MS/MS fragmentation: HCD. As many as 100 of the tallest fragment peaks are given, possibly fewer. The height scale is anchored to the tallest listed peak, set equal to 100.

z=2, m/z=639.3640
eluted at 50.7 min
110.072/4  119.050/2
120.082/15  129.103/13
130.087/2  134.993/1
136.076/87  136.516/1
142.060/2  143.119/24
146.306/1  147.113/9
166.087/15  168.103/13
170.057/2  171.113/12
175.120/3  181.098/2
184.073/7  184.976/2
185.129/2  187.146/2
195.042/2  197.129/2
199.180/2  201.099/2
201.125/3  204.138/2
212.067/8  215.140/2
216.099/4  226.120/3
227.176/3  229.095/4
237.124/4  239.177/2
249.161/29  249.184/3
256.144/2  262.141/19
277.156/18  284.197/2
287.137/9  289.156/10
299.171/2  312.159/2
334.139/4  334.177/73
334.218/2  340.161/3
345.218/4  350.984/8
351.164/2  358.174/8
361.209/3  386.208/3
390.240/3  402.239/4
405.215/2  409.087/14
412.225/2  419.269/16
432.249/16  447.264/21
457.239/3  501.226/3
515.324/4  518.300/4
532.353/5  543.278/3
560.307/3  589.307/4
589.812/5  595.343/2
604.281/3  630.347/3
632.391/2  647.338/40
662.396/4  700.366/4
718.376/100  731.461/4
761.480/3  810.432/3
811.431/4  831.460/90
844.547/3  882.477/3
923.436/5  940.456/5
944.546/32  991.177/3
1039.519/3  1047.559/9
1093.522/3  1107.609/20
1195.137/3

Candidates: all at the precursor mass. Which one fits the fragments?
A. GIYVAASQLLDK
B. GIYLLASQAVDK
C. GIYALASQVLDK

Answer: B

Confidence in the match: 99%
Assignments: 147.113: y1, 262.141: y2, 361.209: y3, 432.249: y4, 560.307: y5, 647.338: y6, 718.376: y7, 831.460: y8, 944.546: y9, 1107.609: y10, 171.113: b2, 334.177: b3, 447.264: b4, 129.103: y1-H2O, 130.087: y1-NH3, 543.278: y5-NH3, 700.366: y7-H2O, 143.119: a2, 419.269: a4, 185.129: internal-LA, 199.180: internal-LL-CO, 216.099: internal-SQ, 227.176: internal-LL, 249.161: internal-IY-CO, 277.156: internal-IY, 287.137: internal-ASQ, 299.171: internal-QAV, 358.174: internal-ASQA, 386.208: internal-SQAV, 390.240: internal-IYL, 136.076: Imm-Y